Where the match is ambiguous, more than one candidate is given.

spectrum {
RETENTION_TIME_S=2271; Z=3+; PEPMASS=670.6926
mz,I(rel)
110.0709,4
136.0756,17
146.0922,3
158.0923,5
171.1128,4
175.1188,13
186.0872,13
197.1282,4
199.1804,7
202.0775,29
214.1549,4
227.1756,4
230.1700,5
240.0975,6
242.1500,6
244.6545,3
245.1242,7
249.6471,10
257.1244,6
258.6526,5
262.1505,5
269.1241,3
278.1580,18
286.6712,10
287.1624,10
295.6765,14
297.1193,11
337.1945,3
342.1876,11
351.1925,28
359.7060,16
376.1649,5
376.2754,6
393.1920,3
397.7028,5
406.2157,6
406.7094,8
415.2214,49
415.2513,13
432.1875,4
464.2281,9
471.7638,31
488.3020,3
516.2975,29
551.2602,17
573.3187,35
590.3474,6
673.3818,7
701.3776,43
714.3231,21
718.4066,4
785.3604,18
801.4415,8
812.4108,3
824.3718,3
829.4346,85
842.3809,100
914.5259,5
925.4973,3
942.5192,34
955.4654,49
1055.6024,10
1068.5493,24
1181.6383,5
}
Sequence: (tmt)-GQTGQQLLLGAYSAMSR
Estimated confidence: 0.99
Chemical formula: C83[13C]4H145N24[15N]O27S; Explained intensity: 67%; Neutral mass: 2009.056 Da
Fragment matches: 136.0756: immonium Y, 158.0923: y1-NH3, 171.1128: int LG, 175.1188: y1, 186.0872: int GQ, 199.1804: int LL-CO, 214.1549: int QL-CO, 227.1756: int LL, 230.1700: whole tag, 242.1500: int QL, 245.1242: y2-NH3, 257.1244: int QQ, 262.1505: y2, 376.1649: y3-NH3, 393.1920: y3, 415.2513: b2, 464.2281: y4, 488.3020: a3, 516.2975: b3, 551.2602: y5, 573.3187: b4, 673.3818: a5, 701.3776: b5, 714.3231: y6, 785.3604: y7, 801.4415: a6, 812.4108: b6-NH3, 824.3718: y8-H2O, 829.4346: b6, 842.3809: y8, 914.5259: a7, 925.4973: b7-NH3, 942.5192: b7, 955.4654: y9, 1055.6024: b8, 1068.5493: y10, 1181.6383: y11

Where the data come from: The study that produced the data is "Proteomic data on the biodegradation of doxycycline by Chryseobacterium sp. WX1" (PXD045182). The biological material was derived from Chryseobacterium sp. P567. Protease for the digest: trypsin. The spectra come from Orbitrap Exploris 480, and fragmentation was by HCD.